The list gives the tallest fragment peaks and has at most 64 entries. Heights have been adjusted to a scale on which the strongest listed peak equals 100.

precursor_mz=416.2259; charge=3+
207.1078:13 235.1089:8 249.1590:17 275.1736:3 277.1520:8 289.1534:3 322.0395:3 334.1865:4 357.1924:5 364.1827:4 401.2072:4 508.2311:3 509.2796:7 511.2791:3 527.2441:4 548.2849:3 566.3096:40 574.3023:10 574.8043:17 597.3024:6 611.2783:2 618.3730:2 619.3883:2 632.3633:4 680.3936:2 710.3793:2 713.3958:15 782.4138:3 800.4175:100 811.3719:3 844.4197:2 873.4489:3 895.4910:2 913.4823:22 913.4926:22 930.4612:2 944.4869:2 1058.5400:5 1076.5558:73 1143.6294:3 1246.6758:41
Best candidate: VAYLSFGPHAGK - 0.99
PTMs: none | Calculated monoisotopic mass: 1245.6506 Da | Error: +4.2 ppm | Explained intensity: 58% | Cleavages seen: 8 of 11 | Order not fixed by the main ion series: P8-H9, A10-K12
Peak identities:
207.1078 13 unassigned
235.1089 8 int AY
249.1590 17 unassigned
275.1736 3 y3
277.1520 8 unassigned
289.1534 3 unassigned
322.0395 3 unassigned
334.1865 4 unassigned
357.1924 5 y7^2
364.1827 4 unassigned
401.2072 4 unassigned
508.2311 3 unassigned
509.2796 7 y5
511.2791 3 unassigned
527.2441 4 unassigned
548.2849 3 unassigned
566.3096 40 y6
574.3023 10 y11^2
574.8043 17 unassigned
597.3024 6 unassigned
611.2783 2 unassigned
618.3730 2 unassigned
619.3883 2 unassigned
632.3633 4 unassigned
680.3936 2 unassigned
710.3793 2 unassigned
713.3958 15 unassigned
782.4138 3 unassigned
800.4175 100 y8
811.3719 3 unassigned
844.4197 2 unassigned
873.4489 3 unassigned
895.4910 2 y9-H2O
913.4823 22 unassigned
913.4926 22 y9
930.4612 2 unassigned
944.4869 2 unassigned
1058.5400 5 y10-H2O
1076.5558 73 y10
1143.6294 3 unassigned
1246.6758 41 unassigned

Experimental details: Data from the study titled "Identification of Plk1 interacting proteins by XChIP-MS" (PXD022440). Sample: Xenopus laevis. Conditions of this sample: material: chromatin immunoprecipitate from sperm nuclei replicated in egg extract; extract: formaldehyde cross-linked chromatin immunoprecipitation, in-gel tryptic digest. Protease: trypsin. MS instrument: TripleTOF 4600.